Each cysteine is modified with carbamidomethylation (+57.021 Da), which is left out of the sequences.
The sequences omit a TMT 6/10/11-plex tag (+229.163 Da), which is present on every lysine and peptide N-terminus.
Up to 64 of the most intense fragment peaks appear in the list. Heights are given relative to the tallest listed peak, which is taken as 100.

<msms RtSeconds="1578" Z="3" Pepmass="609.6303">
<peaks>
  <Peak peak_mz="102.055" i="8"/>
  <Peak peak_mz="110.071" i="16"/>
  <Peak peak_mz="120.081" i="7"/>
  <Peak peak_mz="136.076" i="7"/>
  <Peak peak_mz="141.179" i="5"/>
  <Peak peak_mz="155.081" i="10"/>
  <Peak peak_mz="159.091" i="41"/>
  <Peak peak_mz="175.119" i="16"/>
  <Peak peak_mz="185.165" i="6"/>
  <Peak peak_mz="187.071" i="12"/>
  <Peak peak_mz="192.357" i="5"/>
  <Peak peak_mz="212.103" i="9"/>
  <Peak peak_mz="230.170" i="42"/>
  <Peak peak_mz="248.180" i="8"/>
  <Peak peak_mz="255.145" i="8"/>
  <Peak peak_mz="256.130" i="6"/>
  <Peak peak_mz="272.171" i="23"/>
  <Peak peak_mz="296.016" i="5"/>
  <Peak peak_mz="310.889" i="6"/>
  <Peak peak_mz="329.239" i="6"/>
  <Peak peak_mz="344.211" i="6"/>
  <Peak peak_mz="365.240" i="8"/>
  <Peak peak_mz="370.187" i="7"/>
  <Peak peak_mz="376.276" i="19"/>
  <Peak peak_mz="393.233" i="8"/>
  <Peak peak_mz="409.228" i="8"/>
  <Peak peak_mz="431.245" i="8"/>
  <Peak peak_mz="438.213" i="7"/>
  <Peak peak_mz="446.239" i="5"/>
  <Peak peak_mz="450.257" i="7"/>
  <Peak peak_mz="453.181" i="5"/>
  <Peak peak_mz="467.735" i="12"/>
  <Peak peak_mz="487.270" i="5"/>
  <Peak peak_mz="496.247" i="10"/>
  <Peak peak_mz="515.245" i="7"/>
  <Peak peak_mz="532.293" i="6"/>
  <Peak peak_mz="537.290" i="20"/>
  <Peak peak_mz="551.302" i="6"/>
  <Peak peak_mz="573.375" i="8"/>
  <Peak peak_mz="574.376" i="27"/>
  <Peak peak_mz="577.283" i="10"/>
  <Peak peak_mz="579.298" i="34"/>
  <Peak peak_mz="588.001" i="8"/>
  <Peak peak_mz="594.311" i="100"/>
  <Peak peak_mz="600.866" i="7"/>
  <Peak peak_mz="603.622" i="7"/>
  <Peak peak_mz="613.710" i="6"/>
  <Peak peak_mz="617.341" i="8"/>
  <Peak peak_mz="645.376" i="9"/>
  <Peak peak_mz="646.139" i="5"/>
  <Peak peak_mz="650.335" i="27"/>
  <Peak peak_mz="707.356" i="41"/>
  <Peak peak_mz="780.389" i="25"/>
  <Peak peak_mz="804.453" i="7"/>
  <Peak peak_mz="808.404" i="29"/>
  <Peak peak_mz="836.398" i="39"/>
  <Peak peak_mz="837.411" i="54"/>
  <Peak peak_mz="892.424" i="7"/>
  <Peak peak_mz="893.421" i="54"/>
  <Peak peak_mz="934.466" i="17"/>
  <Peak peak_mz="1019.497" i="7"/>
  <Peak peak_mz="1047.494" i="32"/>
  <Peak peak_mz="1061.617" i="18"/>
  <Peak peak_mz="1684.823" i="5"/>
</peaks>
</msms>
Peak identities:
594.311  y6
893.421  b7
837.411  y8
230.170  intact tag
707.356  b5
159.091  W immonium
836.398  b6
579.298  b3
1047.494  b9
808.404  a6
650.335  b4
780.389  y7
272.171  y2
537.290  y5
934.466  y9
110.071  H immonium
175.119  y1
187.071  int(GE)
467.735  y9++
155.081  int(GP)
577.283  y6-NH3
496.247  y10++
212.103  int(GPG)
365.240  a1
255.145  y2-NH3
393.233  b1
409.228  y3
102.055  E immonium
450.257  b2
136.076  Y immonium
1019.497  a9
603.622  prec-H2O+++
551.302  a3
Suggested sequence: YGEAGEGPGWGGAHPR (confidence 99%)
Mods: only the fixed ones
Chemical formula: C78[13C]4H116N23[15N]O24
Calculated mass: 1825.8699 Da
Error: -0.4 ppm
Matched intensity: 75%
Bonds covered: 14 of 15
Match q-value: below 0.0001
From protein: Valine--tRNA ligase (VARS1, A0ABI7Y7N7)
Location: 24-39
Precursor neutral mass: 1825.869 Da
Order not fixed by the main ion series: G12-A13

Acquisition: The sample was sourced from Felis catus. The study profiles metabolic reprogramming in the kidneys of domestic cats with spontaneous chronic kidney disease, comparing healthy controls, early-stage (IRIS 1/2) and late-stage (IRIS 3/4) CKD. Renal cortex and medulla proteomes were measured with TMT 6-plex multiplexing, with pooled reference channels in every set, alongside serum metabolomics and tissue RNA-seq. Recorded for this sample: material: kidney medulla. The peptides result from digestion with trypsin. What were the spectra measured on? Orbitrap Fusion Lumos.